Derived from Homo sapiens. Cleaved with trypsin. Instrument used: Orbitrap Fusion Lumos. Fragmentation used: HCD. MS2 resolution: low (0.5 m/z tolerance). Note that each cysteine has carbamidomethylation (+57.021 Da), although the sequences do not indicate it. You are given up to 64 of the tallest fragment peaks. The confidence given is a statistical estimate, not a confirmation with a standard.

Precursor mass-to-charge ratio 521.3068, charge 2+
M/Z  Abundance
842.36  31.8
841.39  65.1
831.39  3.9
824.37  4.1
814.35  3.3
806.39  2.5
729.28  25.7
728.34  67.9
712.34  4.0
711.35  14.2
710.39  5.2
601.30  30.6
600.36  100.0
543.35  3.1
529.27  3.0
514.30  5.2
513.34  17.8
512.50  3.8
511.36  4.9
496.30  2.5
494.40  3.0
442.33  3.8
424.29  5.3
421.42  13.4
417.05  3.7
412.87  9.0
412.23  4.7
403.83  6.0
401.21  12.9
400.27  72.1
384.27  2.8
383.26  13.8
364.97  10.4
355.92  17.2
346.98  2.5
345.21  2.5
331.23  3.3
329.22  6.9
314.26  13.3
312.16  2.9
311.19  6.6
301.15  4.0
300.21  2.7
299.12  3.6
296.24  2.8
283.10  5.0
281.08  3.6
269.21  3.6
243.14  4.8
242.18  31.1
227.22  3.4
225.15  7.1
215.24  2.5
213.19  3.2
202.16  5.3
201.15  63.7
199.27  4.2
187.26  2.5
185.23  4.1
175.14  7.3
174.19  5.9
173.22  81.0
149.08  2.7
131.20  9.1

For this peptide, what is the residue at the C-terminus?
Residue: arginine (R).

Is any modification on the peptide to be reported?
None to report.

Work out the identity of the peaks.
[(175.14, "y1 +R"), (400.27, "y3 +PQ"), (513.34, "y4 +I"), (600.36, "y5 +S"), (728.34, "y6 +Q"), (364.97, "y6(2+)"), (841.39, "y7 +L"), (421.42, "y7(2+)"), (201.15, "b2 +SI"), (314.26, "b3 +L"), (442.33, "b4 +Q"), (529.27, "b5 +S"), (383.26, "y3-17"), (496.30, "y4-17"), (710.39, "y6-18"), (711.35, "y6-17"), (355.92, "y6-18(2+)"), (296.24, "b3-18"), (424.29, "b4-18"), (511.36, "b5-18"), (173.22, "a2"), (384.27, "y3-17 iso1"), (401.21, "y3 iso1"), (514.30, "y4 iso1"), (601.30, "y5 iso1"), (712.34, "y6-17 iso1"), (729.28, "y6 iso1"), (842.36, "y7 iso1")]

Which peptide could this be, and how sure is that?
SILQSIPQR
Estimated confidence: 99%
Lower-ranked matches: none close